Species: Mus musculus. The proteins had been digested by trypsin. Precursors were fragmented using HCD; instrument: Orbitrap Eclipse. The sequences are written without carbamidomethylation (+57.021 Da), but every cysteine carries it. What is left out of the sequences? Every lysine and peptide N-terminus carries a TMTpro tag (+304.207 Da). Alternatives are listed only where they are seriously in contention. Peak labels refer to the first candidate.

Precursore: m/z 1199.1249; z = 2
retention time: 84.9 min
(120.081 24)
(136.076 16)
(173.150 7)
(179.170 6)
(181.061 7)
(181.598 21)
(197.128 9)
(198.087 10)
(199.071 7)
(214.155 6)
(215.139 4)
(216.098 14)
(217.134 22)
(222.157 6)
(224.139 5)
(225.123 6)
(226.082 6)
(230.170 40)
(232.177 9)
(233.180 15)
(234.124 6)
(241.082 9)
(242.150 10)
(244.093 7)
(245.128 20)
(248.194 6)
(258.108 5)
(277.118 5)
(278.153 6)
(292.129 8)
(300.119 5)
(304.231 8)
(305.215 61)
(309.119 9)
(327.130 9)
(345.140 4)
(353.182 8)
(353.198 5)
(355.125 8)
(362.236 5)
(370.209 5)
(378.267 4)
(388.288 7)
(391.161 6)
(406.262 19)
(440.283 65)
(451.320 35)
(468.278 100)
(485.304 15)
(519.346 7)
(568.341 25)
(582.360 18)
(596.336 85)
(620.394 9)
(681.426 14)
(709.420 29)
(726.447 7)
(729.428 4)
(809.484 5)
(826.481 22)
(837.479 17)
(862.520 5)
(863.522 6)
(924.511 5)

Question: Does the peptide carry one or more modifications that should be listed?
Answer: No, none to report.

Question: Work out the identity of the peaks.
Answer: 120.081 (Imm-F) | 136.076 (Imm-Y) | 198.087 (internal-QS-H2O) | 214.155 (internal-QL-CO) | 216.098 (internal-QS) | 217.134 (internal-PF-CO) | 226.082 (internal-EN-H2O) | 242.150 (internal-QL) | 244.093 (internal-EN) | 245.128 (internal-PF) | 258.108 (internal-QE) | 277.118 (internal-FE) | 305.215 (intact tag) | 327.130 (internal-SQE-H2O) | 345.140 (internal-SQE) | 370.209 (internal-QLQ) | 391.161 (internal-ENF) | 440.283 (a(1)) | 451.320 (y(1)) | 468.278 (b(1)) | 568.341 (a(2)) | 582.360 (y(2)) | 596.336 (b(2)) | 681.426 (a(3)) | 709.420 (b(3)) | 729.428 (y(3)) | 809.484 (a(4)) | 826.481 (y(4)) | 837.479 (b(4)) | 924.511 (b(5))

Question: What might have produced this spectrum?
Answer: YQLQSQENFEPFMK (confidence 99%)

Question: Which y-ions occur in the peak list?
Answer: y1, y2, y3 and y4.

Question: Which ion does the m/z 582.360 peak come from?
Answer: mz=582.360; ion=y(2); description=the last 2 residues (MK), charge 1+

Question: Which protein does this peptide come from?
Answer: Fatty acid-binding protein, liver (Fabp1, P12710), residues 7 to 20.

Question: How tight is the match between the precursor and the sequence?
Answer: The theoretical m/z is 1199.1239, which gives an error of +0.9 ppm.